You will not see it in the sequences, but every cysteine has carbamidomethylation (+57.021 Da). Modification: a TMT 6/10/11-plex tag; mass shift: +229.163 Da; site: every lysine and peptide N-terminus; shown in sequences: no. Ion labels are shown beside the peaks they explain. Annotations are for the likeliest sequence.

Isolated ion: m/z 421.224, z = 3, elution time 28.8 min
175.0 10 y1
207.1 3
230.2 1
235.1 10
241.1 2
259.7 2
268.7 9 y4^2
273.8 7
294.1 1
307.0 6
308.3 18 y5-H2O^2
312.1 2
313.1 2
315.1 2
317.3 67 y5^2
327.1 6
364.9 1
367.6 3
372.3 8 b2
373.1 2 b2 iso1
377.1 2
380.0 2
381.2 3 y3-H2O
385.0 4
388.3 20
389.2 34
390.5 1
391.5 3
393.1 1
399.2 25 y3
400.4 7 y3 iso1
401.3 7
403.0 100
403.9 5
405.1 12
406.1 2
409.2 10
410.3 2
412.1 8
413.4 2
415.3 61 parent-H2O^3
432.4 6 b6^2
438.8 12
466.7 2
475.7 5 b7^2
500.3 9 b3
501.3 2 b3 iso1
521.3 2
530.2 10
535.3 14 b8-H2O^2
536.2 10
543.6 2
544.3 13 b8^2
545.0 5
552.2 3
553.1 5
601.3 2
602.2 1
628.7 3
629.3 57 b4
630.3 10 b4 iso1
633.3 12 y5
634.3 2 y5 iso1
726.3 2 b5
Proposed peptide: AAQEPHSHR (secure)
Formula: C50[13C]4H85N18[15N]O16; Calculated mass: 1260.6526 Da; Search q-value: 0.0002; Taxon: Rattus norvegicus

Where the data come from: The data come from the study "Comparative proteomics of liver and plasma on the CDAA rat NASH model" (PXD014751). The analysed material came from Rattus norvegicus. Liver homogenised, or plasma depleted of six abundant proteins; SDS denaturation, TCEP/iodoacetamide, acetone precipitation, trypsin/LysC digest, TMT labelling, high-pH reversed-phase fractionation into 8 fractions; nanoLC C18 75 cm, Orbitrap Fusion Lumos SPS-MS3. The sample: strain: Han Wistar (RjHan:WI); time: 12 weeks on diet; diet: CDAA and CSAA animals mixed in one TMT plex. The proteins underwent trypsin digestion. Instrument = Orbitrap Fusion Lumos; fragmentation = CID. MS2 resolution: low (0.5 m/z tolerance).